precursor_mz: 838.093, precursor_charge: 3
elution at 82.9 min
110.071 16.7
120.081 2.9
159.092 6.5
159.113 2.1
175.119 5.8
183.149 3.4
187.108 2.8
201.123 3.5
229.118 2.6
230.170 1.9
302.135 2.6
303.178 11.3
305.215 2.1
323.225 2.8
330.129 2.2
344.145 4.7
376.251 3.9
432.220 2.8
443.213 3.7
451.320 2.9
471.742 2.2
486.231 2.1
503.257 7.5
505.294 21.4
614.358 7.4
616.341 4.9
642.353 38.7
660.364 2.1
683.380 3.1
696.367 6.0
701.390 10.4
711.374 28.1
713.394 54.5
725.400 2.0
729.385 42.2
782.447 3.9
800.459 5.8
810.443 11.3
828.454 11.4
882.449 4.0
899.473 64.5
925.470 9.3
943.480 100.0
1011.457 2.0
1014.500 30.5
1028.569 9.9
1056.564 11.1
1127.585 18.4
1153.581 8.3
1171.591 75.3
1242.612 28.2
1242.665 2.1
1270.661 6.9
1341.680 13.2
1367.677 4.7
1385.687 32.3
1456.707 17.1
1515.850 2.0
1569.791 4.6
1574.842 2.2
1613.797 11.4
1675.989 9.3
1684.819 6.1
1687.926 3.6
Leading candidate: [+304.2071]-AEHSVDIDVDIDWPIAEQR (0.99)
Chemical formula: C104[13C]7H171N27[15N]2O37; Calculated monoisotopic mass: 2511.2566 Da; Share of listed intensity explained: 94%; Bonds covered: 18 of 18
Peak annotations:
110.071 16.7 "Imm-H"
120.081 2.9 "n/a"
159.092 6.5 "Imm-W"
159.113 2.1 "internal SV-28"
175.119 5.8 "y1"
183.149 3.4 "n/a"
187.108 2.8 "internal SV"
201.123 3.5 "internal DI-28"
229.118 2.6 "internal DI"
230.170 1.9 "n/a"
302.135 2.6 "internal SVD"
303.178 11.3 "y2"
305.215 2.1 "cleaved tag"
323.225 2.8 "n/a"
330.129 2.2 "internal DVD"
344.145 4.7 "internal DID"
376.251 3.9 "b1"
432.220 2.8 "y3"
443.213 3.7 "internal VDID"
451.320 2.9 "n/a"
471.742 2.2 "n/a"
486.231 2.1 "y4-17"
503.257 7.5 "y4"
505.294 21.4 "b2"
614.358 7.4 "a3"
616.341 4.9 "y5"
642.353 38.7 "b3"
660.364 2.1 "n/a"
683.380 3.1 "n/a"
696.367 6.0 "y6-17"
701.390 10.4 "a4"
711.374 28.1 "b4-18"
713.394 54.5 "y6"
725.400 2.0 "n/a"
729.385 42.2 "b4"
782.447 3.9 "n/a"
800.459 5.8 "a5"
810.443 11.3 "b5-18"
828.454 11.4 "b5"
882.449 4.0 "y7-17"
899.473 64.5 "y7"
925.470 9.3 "b6-18"
943.480 100.0 "b6"
1011.457 2.0 "n/a"
1014.500 30.5 "y8"
1028.569 9.9 "a7"
1056.564 11.1 "b7"
1127.585 18.4 "y9"
1153.581 8.3 "b8-18"
1171.591 75.3 "b8"
1242.612 28.2 "y10"
1242.665 2.1 "a9"
1270.661 6.9 "b9"
1341.680 13.2 "y11"
1367.677 4.7 "b10-18"
1385.687 32.3 "b10"
1456.707 17.1 "y12"
1515.850 2.0 "n/a"
1569.791 4.6 "y13"
1574.842 2.2 "n/a"
1613.797 11.4 "b12"
1675.989 9.3 "n/a"
1684.819 6.1 "y14"
1687.926 3.6 "n/a"

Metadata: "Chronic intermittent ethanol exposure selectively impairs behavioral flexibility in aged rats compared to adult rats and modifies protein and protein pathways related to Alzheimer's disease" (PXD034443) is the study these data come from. This sample is of Rattus norvegicus origin. Experimental condition: material: hippocampus; time: young adult (8 weeks old at start); tmt mix: ethanol gavage and water gavage rats; fraction: 12. Peptides were produced with trypsin as the protease. Recorded on Q Exactive HF.